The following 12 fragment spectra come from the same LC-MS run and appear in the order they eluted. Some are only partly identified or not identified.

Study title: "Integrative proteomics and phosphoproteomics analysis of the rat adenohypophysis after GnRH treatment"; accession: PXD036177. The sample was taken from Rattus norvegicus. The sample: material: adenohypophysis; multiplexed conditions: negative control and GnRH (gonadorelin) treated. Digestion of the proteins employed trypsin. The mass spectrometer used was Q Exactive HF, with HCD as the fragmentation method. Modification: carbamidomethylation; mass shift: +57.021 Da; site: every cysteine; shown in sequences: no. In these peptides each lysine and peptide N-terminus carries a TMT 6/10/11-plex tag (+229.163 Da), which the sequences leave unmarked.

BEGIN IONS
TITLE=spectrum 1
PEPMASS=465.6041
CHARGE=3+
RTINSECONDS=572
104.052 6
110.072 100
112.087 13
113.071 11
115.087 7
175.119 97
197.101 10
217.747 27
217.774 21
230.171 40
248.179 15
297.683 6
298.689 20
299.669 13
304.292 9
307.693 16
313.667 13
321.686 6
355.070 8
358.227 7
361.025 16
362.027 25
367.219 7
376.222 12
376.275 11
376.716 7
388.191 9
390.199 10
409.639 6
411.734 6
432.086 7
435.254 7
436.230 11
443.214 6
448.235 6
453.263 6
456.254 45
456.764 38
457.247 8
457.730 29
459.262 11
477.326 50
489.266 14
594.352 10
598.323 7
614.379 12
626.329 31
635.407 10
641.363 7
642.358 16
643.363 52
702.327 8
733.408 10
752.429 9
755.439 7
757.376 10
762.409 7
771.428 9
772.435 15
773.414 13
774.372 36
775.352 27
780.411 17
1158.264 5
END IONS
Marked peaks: 110.07 -> immonium H, 643.36 -> b4, 477.33 -> y2, 230.17 -> whole tag, 626.33 -> b4-NH3, 298.69 -> y3-H2O++, 780.41 -> b5, 307.69 -> y3++, 376.22 -> y4++, 614.38 -> y3, 376.28 -> y1, 459.26 -> p-H2O+++, 367.22 -> y4-H2O++, 358.23 -> b1, 762.41 -> b5-H2O
Proposed sequence: QLGDHHTK with an M+1 precursor (highly likely)
Bonds covered: 5 of 7
Source protein: Paternally-expressed gene 3 protein (Peg3, A0A8I5Y6D0)
Order taken from the database: L2-D4

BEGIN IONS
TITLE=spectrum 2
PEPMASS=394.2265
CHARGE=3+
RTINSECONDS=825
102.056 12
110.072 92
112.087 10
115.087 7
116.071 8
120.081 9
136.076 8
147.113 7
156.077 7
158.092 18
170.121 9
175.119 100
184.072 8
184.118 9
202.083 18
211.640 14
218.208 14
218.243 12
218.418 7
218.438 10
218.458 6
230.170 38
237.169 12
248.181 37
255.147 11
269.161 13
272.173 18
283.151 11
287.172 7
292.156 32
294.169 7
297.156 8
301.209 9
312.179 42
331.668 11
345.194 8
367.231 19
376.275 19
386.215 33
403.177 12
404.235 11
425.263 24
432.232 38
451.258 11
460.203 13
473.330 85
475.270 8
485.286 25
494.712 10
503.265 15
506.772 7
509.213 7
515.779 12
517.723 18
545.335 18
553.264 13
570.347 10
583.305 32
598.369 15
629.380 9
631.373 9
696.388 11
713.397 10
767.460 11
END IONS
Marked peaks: 175.12 -> y1, 110.07 -> immonium H, 230.17 -> whole tag, 386.22 -> y3, 292.16 -> b3++, 583.31 -> b3, 485.29 -> y4, 367.23 -> b1, 158.09 -> y1-NH3, 272.17 -> y2, 598.37 -> y5, 255.15 -> y2-NH3, 283.15 -> b3-H2O++, 696.39 -> b4, 112.09 -> immonium R-NH3, 713.40 -> y6, 184.12 -> b1++
Proposed sequence: HTDLVNPR (almost certain)
Mass error: +1.2 ppm
Bonds covered: 7 of 7
Source protein: Nidogen-2 (Nid2, B5DFC9)
Order taken from the database: none

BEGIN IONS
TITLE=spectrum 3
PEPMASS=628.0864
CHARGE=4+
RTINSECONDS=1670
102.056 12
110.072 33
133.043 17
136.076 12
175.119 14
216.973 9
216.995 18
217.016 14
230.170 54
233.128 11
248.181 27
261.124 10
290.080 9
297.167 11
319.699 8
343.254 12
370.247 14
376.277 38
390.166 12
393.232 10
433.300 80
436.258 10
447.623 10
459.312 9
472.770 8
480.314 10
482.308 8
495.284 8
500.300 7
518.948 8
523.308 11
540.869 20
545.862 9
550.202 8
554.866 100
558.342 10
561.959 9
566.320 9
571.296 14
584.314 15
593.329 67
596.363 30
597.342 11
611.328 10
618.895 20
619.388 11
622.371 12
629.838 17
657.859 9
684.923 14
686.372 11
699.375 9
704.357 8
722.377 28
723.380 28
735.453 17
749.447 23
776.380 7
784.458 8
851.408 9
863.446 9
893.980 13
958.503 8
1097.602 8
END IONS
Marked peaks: 554.87 -> b6++, 433.30 -> y2, 593.33 -> y3, 230.17 -> whole tag, 376.28 -> y1, 110.07 -> immonium H, 723.38 -> y4 iso1, 722.38 -> y4, 749.45 -> b9++, 133.04 -> immonium C(cam), 684.92 -> b8++, 370.25 -> b6+++, 893.98 -> b11++, 102.06 -> immonium E, 343.25 -> b1, 136.08 -> immonium Y, 390.17 -> int. PYE, 297.17 -> y3++, 233.13 -> int. PY-CO, 480.31 -> b2, 261.12 -> int. PY, 851.41 -> y5, 290.08 -> int. EC, 545.86 -> b6-H2O++, 704.36 -> y4-H2O, 958.50 -> b12++, 550.20 -> int. PYEC, 319.70 -> b4++
Proposed sequence: IHTGLKPYECEECGK with an M+1 precursor (almost certain)
Bonds covered: 11 of 14
Order taken from the database: T3-G4, L5-K6, P7-Y8

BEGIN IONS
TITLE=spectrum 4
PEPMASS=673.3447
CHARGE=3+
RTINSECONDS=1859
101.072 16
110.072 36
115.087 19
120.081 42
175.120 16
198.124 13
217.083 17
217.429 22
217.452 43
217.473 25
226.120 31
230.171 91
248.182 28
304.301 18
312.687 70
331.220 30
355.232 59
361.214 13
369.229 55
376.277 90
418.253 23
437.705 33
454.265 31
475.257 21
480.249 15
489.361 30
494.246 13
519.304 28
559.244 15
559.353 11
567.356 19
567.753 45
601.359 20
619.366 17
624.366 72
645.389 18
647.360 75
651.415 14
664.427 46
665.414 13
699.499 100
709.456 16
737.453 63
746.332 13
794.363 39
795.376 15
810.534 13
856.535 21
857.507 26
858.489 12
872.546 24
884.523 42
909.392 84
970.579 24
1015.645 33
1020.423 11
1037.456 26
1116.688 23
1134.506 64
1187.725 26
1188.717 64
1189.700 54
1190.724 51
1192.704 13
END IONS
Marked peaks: 230.17 -> whole tag, 909.39 -> y8, 624.37 -> b4, 312.69 -> b4++, 1134.51 -> y10, 737.45 -> b5, 369.23 -> b5++, 567.75 -> y10++, 120.08 -> immonium F, 884.52 -> b6, 794.36 -> y7, 110.07 -> immonium H, 454.27 -> b2, 1037.46 -> y9, 567.36 -> b3, 175.12 -> y1, 709.46 -> a5, 101.07 -> immonium Q, 559.24 -> y10-NH3++, 1020.42 -> y9-NH3
Proposed sequence: SHLGIFPQN[+0.9840]STSETNR (highly likely)
Mass error: +2.7 ppm
Bonds covered: 9 of 15
Source protein: Peptidyl-tRNA hydrolase 2, mitochondrial (Ptrh2, F6S1A7)
Order taken from the database: S1-H2, S10-N15

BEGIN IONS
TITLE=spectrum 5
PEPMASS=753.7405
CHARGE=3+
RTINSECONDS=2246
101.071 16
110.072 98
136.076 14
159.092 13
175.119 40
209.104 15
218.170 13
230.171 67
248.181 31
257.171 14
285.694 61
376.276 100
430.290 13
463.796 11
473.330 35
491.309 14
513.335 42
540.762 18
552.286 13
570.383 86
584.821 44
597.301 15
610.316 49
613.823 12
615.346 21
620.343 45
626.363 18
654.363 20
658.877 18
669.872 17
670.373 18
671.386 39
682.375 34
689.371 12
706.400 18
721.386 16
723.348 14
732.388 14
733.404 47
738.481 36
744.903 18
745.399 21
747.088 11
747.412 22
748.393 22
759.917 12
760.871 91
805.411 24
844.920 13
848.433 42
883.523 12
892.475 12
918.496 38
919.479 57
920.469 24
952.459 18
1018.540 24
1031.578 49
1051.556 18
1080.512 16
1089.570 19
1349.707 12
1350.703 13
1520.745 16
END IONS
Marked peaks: 376.28 -> y1, 760.87 -> b10++, 570.38 -> y3, 230.17 -> whole tag, 285.69 -> y3++, 610.32 -> b8++, 738.48 -> y5, 473.33 -> y2, 747.41 -> p-H2O+++, 1520.75 -> b10, 101.07 -> immonium Q, 844.92 -> b12++, 159.09 -> immonium W
Proposed sequence: RFSVQEQDWDPAPPK with an M+1 precursor (more likely than not)

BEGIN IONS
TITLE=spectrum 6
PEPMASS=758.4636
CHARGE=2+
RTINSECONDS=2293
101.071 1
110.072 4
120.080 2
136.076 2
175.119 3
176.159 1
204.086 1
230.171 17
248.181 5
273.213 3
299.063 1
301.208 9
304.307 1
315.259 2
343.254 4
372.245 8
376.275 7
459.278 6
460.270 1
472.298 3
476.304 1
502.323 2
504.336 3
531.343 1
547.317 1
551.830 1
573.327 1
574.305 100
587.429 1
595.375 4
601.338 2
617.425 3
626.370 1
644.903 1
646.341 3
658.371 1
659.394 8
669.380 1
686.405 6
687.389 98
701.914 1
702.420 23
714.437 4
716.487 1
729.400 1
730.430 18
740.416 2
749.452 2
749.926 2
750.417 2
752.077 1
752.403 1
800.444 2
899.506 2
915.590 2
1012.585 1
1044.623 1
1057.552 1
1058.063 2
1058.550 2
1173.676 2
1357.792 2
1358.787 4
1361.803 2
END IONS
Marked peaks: 230.17 -> whole tag, 376.28 -> y1, 343.25 -> b1, 472.30 -> b2, 504.34 -> y2, 617.43 -> y3, 601.34 -> b3, 899.51 -> b6, 1173.68 -> y8, 315.26 -> a1, 749.45 -> p-H2O++, 915.59 -> y6, 1012.59 -> b7, 101.07 -> immonium Q, 1044.62 -> y7
Proposed sequence: LEQ[+0.9840]NLALQK (more likely than not)

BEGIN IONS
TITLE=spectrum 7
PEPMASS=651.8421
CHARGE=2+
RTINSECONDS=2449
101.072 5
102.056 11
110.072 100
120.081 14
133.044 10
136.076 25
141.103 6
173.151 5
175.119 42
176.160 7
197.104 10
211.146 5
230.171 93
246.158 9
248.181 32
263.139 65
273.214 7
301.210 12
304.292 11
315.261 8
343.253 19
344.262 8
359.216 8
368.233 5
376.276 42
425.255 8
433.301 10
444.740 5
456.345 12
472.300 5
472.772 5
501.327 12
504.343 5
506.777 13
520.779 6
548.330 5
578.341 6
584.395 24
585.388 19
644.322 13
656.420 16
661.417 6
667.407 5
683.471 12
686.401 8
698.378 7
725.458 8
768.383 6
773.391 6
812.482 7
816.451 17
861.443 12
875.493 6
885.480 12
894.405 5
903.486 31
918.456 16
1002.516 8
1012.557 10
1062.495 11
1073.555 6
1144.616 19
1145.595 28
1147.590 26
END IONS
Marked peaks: 110.07 -> immonium H, 230.17 -> whole tag, 263.14 -> y2, 903.49 -> b6, 585.39 -> b3, 816.45 -> b5, 656.42 -> b4, 120.08 -> immonium F, 885.48 -> b6-H2O, 102.06 -> immonium E, 133.04 -> immonium C(cam), 359.22 -> b1, 875.49 -> a6, 520.78 -> b7++, 472.30 -> b2
Proposed sequence: ELLACSHPF (almost certain)
Mass error: +4.3 ppm
Bonds covered: 7 of 8
Source protein: Beta-adrenergic receptor kinase 1 (Grk2, P26817)
Order taken from the database: P8-F9

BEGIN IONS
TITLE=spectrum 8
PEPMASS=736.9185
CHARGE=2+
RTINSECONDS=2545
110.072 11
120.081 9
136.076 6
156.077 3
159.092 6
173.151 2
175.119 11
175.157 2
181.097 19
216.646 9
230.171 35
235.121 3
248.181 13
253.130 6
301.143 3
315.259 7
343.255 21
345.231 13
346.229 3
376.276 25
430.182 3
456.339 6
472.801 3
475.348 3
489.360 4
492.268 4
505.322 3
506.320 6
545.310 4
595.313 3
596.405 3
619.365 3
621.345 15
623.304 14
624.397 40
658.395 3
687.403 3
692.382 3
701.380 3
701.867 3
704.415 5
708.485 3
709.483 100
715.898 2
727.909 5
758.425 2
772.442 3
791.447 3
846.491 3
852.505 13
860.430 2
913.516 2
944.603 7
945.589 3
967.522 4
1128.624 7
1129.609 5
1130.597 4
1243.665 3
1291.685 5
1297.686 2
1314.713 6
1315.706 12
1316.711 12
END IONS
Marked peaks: 230.17 -> whole tag, 376.28 -> y1, 343.26 -> b1, 621.35 -> b3, 852.51 -> y5, 315.26 -> a1, 506.32 -> b2, 136.08 -> immonium Y, 1130.60 -> y7, 489.36 -> y2, 967.52 -> y6, 692.38 -> b4
Proposed sequence: LYDAYELK (less likely); DSLINLQN[+0.9840]GIR (less likely)
More than one peptide fits the precursor and some of the fragments.

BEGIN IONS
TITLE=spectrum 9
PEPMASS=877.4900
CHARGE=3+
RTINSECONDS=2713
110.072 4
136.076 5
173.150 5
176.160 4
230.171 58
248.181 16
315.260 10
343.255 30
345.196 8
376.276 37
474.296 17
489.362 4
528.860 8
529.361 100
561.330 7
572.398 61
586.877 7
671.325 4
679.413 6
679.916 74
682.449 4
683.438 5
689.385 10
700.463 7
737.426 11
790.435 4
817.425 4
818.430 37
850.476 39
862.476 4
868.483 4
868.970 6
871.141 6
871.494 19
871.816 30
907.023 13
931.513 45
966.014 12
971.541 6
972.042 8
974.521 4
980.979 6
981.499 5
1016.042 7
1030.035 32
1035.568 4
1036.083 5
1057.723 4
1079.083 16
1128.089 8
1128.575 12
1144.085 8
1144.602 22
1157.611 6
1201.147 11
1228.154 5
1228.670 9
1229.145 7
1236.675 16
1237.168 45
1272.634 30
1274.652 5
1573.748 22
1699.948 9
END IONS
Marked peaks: 529.36 -> y5++, 679.92 -> y7++, 572.40 -> y3, 230.17 -> whole tag, 931.51 -> b6, 850.48 -> y10++, 818.43 -> b5, 376.28 -> y1, 1030.04 -> b13++, 343.26 -> b1, 1272.63 -> b9, 871.82 -> p-NH3+++, 1144.60 -> y15++, 1573.75 -> b11, 871.49 -> p-H2O+++, 474.30 -> b2, 1079.08 -> y14++, 907.02 -> y11++, 966.01 -> b12++, 737.43 -> y8++, 315.26 -> a1, 689.39 -> b4, 1699.95 -> y10, 1128.09 -> b15++, 972.04 -> y12++ iso1, 561.33 -> b3, 700.46 -> y4, 586.88 -> y6++, 1157.61 -> b8, 971.54 -> y12++, 683.44 -> y4-NH3, 1035.57 -> y13++, 1057.72 -> y5, 790.44 -> a5, 682.45 -> y4-H2O
Proposed sequence: LMSQELPEDWDKQPVK (almost certain)
Mass error: +3.3 ppm
Bonds covered: 13 of 15
Source protein: Protein disulfide-isomerase (P4hb, P04785)
Order taken from the database: P7-E8, P14-V15

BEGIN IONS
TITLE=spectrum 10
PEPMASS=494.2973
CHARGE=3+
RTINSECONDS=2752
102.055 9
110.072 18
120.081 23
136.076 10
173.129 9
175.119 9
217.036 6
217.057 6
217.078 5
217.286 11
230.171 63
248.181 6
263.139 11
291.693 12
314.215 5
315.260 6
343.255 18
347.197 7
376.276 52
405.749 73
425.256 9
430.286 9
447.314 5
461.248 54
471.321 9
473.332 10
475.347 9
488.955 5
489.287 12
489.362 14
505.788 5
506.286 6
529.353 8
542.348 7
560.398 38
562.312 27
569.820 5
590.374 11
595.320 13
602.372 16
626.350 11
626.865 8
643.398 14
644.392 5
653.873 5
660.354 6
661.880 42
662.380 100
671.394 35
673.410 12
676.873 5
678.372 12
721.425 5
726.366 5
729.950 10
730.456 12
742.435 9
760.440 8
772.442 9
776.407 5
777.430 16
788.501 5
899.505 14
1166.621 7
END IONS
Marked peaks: 405.75 -> y5++, 230.17 -> whole tag, 376.28 -> y1, 560.40 -> y3, 671.39 -> b4, 343.26 -> b1, 643.40 -> a4, 489.36 -> y2, 102.06 -> immonium E, 542.35 -> b3, 506.29 -> y7++ iso1, 315.26 -> a1, 569.82 -> y8++, 505.79 -> y7++
Proposed sequence: LQAEIDALK with a sodium ion in place of a proton (+21.982 Da) (unlocalised) (highly likely)

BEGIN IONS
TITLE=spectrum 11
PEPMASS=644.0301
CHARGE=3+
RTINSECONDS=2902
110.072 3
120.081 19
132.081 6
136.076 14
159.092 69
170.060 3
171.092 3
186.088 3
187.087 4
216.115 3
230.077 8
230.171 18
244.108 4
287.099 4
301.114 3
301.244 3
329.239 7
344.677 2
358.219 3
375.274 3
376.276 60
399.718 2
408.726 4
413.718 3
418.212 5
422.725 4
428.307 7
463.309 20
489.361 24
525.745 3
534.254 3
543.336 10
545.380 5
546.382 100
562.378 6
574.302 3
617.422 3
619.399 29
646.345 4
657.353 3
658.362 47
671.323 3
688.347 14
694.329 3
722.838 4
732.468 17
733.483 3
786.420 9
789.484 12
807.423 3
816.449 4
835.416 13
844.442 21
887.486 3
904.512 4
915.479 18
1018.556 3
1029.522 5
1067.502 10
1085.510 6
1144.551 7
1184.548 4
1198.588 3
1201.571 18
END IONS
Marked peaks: 376.28 -> y1, 619.40 -> y4, 463.31 -> y2, 120.08 -> immonium F, 230.17 -> whole tag, 688.35 -> b4, 136.08 -> immonium Y, 835.42 -> b5, 1067.50 -> b7-H2O, 562.38 -> y3, 1085.51 -> b7, 574.30 -> b3, 1198.59 -> b8, 807.42 -> a5, 671.32 -> b4-NH3
Proposed sequence: TDQNFYSLLGVSK (almost certain)
Mass error: +3.7 ppm
Bonds covered: 9 of 12
Source protein: DnaJ homolog subfamily C member 10 (Dnajc10, Q498R3)
Order taken from the database: T1-Q3, Y6-S7

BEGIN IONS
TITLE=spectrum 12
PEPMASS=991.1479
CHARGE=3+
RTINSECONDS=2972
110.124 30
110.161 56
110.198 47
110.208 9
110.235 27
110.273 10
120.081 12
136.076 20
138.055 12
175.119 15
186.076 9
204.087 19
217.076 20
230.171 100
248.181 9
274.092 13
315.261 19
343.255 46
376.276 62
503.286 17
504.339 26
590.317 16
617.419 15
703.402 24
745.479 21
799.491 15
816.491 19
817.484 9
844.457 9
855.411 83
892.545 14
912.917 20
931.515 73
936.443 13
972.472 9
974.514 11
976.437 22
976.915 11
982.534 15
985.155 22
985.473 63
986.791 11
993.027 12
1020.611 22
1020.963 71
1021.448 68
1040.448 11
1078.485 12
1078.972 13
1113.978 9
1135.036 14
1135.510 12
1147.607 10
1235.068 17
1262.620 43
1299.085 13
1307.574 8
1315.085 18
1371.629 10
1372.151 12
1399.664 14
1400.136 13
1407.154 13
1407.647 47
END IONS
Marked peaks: 230.17 -> whole tag, 855.41 -> y13++, 931.52 -> b6, 1020.96 -> y16++, 985.47 -> p-NH3+++, 376.28 -> y1, 343.26 -> b1, 1262.62 -> b9, 504.34 -> y2, 703.40 -> b4, 1020.61 -> y8, 985.16 -> p-H2O+++, 745.48 -> y5, 912.92 -> y14++, 136.08 -> immonium Y, 315.26 -> a1, 816.49 -> b5, 1315.09 -> y21++, 1235.07 -> y20++, 503.29 -> b2, 590.32 -> b3, 617.42 -> y3, 892.55 -> y6, 120.08 -> immonium F, 1078.49 -> y17++
Proposed sequence: LCSLLDSEDYNTCEGAFGALQK with a sodium ion in place of a proton (+21.982 Da); the site is not settled (highly likely)
Source protein: Transportin-1 (Tnpo1, F1LQP9)